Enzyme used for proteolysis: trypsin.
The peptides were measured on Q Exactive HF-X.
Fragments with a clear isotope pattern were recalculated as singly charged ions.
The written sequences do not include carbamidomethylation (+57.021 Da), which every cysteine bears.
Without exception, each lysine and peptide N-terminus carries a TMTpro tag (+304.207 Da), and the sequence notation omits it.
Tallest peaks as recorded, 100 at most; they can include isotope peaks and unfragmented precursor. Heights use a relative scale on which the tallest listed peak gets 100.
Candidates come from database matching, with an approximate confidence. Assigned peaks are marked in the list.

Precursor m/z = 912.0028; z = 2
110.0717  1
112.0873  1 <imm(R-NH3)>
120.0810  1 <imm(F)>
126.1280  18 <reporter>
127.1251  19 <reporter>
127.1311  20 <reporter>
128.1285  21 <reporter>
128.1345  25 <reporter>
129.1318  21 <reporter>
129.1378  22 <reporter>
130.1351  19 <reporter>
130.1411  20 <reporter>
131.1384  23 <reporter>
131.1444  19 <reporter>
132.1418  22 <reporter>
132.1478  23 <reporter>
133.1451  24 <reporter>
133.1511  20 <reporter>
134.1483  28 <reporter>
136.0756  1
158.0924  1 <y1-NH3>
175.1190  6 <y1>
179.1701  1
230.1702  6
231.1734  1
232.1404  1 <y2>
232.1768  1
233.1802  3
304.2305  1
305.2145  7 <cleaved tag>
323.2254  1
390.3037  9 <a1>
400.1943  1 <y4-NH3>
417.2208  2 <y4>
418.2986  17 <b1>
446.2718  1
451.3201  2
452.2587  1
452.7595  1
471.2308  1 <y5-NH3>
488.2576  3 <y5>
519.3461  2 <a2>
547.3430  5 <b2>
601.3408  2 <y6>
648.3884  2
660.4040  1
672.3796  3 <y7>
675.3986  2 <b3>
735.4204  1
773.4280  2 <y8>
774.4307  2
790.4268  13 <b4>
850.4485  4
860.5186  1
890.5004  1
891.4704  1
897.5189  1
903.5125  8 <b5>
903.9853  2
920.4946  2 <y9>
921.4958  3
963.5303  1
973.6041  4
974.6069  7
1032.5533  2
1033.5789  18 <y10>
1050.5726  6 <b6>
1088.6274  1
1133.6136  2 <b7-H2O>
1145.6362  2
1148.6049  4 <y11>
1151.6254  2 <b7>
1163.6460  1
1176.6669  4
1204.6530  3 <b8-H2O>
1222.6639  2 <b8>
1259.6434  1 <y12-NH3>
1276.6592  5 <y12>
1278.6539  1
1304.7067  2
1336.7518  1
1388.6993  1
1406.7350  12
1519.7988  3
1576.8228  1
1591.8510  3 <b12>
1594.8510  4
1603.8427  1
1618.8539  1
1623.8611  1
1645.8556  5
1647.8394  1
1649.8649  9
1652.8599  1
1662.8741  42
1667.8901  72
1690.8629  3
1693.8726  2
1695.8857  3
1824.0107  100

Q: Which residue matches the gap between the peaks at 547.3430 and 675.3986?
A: Taking the difference yields 128.0556, in agreement with glutamine (Q), residue mass 128.0586.

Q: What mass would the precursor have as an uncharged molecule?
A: The value is 1821.991 Da, the product of (m/z − 1.00728) and 2.

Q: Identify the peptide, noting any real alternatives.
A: LEQDIFTALAGQGR
Conf.: 99%

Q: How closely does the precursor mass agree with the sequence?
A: Expected m/z 912.0028; deviation +0.1 ppm.

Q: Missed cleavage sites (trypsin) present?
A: Zero missed sites.

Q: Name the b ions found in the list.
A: b1, b2, b3, b4, b5, b6, b7, b8 and b12.

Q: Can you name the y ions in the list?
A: y1, y2, y4, y5, y6, y7, y8, y9, y10, y11 and y12.